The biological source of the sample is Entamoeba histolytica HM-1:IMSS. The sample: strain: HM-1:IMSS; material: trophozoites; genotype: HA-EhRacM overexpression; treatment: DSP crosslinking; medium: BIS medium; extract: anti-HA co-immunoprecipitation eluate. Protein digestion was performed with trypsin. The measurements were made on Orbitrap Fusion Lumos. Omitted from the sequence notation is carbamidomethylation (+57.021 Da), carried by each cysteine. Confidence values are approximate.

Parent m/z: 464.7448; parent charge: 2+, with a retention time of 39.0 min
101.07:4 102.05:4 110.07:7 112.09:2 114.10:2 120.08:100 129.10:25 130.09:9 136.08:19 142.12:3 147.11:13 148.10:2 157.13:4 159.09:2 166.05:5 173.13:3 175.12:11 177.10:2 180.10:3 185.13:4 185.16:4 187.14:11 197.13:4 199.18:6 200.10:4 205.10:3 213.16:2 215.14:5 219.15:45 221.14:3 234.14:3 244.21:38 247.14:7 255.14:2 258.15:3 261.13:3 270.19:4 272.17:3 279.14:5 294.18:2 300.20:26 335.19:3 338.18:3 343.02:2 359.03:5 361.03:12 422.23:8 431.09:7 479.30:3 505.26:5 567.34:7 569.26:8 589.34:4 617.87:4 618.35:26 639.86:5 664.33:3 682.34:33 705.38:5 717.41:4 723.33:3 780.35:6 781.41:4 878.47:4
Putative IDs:
* FVLM[Oxidation]STSK (prob. 0.99)
Elemental formula: C41H69N9O13S | Matched intensity: 53% | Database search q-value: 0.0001 | From protein: Sedlin, putative (EHI_122820, C4M5M8) | Species: Entamoeba histolytica | Residues whose order the peaks leave open: none
Ions assigned:
| m/z | ion |
|---|---|
| 120.08 | imm. F |
| 129.10 | y1-H2O |
| 130.09 | y1-NH3 |
| 147.11 | y1 |
| 185.16 | int. VL-CO |
| 213.16 | int. VL |
| 219.15 | a2 |
| 234.14 | y2 |
| 247.14 | b2 |
| 261.13 | int. LM[Oxidation] |
| 335.19 | y3 |
| 422.23 | y4 |
| 505.26 | y5-CH4SO |
| 569.26 | y5 |
| 618.35 | y6-CH4SO |
| 664.33 | y6-H2O |
| 682.34 | y6 |
| 717.41 | y7-CH4SO |
| 781.41 | y7 |